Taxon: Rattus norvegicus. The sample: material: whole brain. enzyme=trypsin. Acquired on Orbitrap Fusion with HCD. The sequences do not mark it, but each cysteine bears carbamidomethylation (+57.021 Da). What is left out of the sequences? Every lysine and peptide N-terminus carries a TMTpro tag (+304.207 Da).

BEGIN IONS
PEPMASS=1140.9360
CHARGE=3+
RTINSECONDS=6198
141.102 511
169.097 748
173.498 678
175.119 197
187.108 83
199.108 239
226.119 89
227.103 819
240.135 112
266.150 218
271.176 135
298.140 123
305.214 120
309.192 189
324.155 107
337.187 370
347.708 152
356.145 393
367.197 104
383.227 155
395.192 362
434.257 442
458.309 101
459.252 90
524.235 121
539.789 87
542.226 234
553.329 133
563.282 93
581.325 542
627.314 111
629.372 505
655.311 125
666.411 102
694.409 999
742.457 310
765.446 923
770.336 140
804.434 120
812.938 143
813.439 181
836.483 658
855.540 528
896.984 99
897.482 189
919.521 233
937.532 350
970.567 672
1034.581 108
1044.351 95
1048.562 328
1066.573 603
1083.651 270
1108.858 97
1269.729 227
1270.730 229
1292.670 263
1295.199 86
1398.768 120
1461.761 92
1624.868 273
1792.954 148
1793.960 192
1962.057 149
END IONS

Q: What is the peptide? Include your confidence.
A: EFLAATEPEPAPAPAPEEWLDILGNGLLR
Estimated confidence: secure, 99%
Lower-ranked matches: none

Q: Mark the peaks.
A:
m/z 175.119: y1
m/z 458.309: y4
m/z 629.372: y6
m/z 742.457: y7
m/z 855.540: y8
m/z 970.567: y9
m/z 1083.651: y10
m/z 1269.729: y11
m/z 1398.768: y12
m/z 1624.868: y14
m/z 812.938: y14^2+
m/z 1792.954: y16
m/z 896.984: y16^2+
m/z 434.257: b1
m/z 581.325: b2
m/z 694.409: b3
m/z 765.446: b4
m/z 836.483: b5
m/z 937.532: b6
m/z 1066.573: b7
m/z 1292.670: b9
m/z 271.176: y2-17
m/z 919.521: b6-18
m/z 1048.562: b7-18
m/z 553.329: a2
m/z 666.411: a3
m/z 141.102: internal-PA-28
m/z 169.097: internal-PA
m/z 199.108: internal-EP-28
m/z 227.103: internal-EP
m/z 240.135: internal-APA
m/z 266.150: internal-PAP
m/z 298.140: internal-EPA
m/z 324.155: internal-PEP
m/z 337.187: internal-PAPA
m/z 356.145: internal-EPE
m/z 395.192: internal-PEPA
m/z 524.235: internal-PAPEE
m/z 542.226: internal-PEEW
m/z 563.282: internal-PEPAPA
m/z 655.311: internal-PEEWL
m/z 770.336: internal-PEEWLD
m/z 305.214: tag ion
m/z 813.439: y14^2+ iso1
m/z 897.482: y16^2+ iso1
m/z 1270.730: y11 iso1
m/z 1793.960: y16 iso1

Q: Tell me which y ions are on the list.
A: y1, y4, y6, y7, y8, y9, y10, y11, y12, y14 and y16.

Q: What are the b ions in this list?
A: b1, b2, b3, b4, b5, b6, b7 and b9.